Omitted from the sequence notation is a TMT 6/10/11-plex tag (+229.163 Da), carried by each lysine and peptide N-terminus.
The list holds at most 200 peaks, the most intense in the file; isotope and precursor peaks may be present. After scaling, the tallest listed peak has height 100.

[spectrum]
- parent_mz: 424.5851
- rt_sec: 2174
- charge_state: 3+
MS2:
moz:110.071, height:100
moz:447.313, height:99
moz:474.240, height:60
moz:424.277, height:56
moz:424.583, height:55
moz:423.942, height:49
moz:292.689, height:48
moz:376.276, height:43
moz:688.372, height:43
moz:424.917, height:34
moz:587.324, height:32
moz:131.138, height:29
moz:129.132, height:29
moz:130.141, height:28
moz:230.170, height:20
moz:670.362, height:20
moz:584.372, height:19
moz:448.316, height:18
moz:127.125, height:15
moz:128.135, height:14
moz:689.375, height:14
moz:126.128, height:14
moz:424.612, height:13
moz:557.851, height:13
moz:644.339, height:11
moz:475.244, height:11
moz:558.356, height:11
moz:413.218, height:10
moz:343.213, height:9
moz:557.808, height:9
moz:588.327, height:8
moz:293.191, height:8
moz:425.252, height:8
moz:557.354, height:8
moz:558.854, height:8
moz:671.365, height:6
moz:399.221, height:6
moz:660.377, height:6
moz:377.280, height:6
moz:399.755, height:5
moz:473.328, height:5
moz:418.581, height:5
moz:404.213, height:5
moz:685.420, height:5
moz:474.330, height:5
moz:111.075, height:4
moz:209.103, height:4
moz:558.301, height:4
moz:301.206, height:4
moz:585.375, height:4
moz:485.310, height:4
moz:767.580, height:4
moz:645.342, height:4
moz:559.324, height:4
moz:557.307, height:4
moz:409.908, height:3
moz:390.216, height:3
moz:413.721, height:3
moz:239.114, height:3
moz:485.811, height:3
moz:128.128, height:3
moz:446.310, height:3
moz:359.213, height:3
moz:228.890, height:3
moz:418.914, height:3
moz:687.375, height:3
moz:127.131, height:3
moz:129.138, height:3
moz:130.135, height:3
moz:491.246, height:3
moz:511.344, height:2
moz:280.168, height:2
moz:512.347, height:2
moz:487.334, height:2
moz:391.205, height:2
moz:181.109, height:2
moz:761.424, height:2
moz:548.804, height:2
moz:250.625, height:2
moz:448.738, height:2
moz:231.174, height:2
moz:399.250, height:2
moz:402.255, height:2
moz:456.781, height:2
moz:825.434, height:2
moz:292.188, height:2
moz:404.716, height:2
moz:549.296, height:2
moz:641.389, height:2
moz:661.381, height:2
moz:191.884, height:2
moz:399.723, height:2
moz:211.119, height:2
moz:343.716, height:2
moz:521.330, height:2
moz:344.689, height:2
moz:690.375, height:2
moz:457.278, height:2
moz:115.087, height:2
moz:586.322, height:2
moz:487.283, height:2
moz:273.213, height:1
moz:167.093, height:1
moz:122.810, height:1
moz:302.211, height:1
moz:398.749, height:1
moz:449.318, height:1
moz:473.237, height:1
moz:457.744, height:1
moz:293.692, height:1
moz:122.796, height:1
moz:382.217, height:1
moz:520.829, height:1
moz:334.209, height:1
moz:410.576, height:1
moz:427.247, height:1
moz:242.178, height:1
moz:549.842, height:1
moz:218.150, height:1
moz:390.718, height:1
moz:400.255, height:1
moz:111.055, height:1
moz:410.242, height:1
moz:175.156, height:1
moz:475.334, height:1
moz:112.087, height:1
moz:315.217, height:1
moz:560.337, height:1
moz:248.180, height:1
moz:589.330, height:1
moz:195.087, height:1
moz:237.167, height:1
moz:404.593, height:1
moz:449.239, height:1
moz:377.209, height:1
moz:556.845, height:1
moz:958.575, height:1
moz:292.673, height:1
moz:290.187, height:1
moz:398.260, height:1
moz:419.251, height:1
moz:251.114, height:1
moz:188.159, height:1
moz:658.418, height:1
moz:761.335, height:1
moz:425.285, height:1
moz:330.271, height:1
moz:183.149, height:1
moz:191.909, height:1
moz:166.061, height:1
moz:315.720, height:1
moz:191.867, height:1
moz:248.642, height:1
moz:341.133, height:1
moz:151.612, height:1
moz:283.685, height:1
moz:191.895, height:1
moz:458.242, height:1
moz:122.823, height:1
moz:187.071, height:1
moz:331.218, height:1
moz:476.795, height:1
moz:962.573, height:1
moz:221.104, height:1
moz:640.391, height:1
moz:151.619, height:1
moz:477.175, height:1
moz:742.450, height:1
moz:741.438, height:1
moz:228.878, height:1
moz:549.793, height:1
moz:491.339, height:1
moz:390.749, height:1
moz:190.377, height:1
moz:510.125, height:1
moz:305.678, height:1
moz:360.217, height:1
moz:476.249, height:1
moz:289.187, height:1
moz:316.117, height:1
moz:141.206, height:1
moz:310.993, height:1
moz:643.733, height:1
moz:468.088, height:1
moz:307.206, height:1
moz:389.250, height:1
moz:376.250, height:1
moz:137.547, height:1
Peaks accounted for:
- 376.276: y1
- 447.313: y2
- 584.372: y3
- 292.689: y3++
- 685.420: y4
- 343.213: y4++
- 399.755: y5++
- 359.213: b1
- 474.240: b2
- 587.324: b3
- 688.372: b4
- 825.434: b5
- 413.218: b5++
- 448.738: b6++
- 334.209: y4-H2O++
- 390.749: y5-H2O++
- 670.362: b4-H2O
- 404.213: b5-H2O++
- 331.218: a1
- 559.324: a3
- 660.377: a4
- 418.581: parent-H2O+++
- 424.583: parent+++
- 181.109: internal HA-CO
- 209.103: internal HA
- 211.119: internal TH-CO
- 221.104: internal TH-H2O
- 239.114: internal TH
- 110.071: imm(H)
- 230.170: whole tag
- 126.128: reporter
- 127.125: reporter
- 127.131: reporter
- 128.128: reporter
- 128.135: reporter
- 129.132: reporter
- 129.138: reporter
- 130.135: reporter
- 130.141: reporter
- 131.138: reporter
- 111.075: imm(H) M+1
- 231.174: whole tag M+1
- 293.191: y3++ M+1
- 293.692: y3++ M+2
- 343.716: y4++ M+1
- 360.217: b1 M+1
- 377.280: y1 M+1
- 400.255: y5++ M+1
- 404.716: b5-H2O++ M+1
- 413.721: b5++ M+1
- 418.914: parent-H2O+++ M+1
- 419.251: parent-H2O+++ M+2
- 424.917: parent+++ M+1
- 425.252: parent+++ M+2
- 448.316: y2 M+1
- 449.239: b6++ M+1
- 449.318: y2 M+2
- 475.244: b2 M+1
- 476.249: b2 M+2
- 585.375: y3 M+1
- 588.327: b3 M+1
- 589.330: b3 M+2
- 661.381: a4 M+1
- 671.365: b4-H2O M+1
- 689.375: b4 M+1
- 690.375: b4 M+2
Possible sequences:
1) EDITHAK - 99%
Elemental formula: C50[13C]8H96N12[15N]2O17 | Monoisotopic mass: 1270.7287 Da | Cleavages seen: 6 of 6 | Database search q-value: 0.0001 | Protein match: Adenylosuccinate synthetase (purA, A0AAX0K710) | Position in protein: 377-383 | Species: Lacticaseibacillus rhamnosus | Measured neutral mass: 1270.733 Da

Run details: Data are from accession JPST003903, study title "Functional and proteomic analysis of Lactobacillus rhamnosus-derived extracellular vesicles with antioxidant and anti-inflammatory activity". Biological source: Lacticaseibacillus rhamnosus. Recorded for this sample: strain: BS-Pro-8 (KCTC 15876BP); material: bacterial vesicles (extracellular vesicles and cell-derived vesicles, pooled); method: TMT 6-plex, nano-LC C18, Orbitrap Exploris 480; tmt channels: extracellular vesicles and cell-derived vesicles. Protease for the digest: trypsin. Fragmentation was carried out by HCD.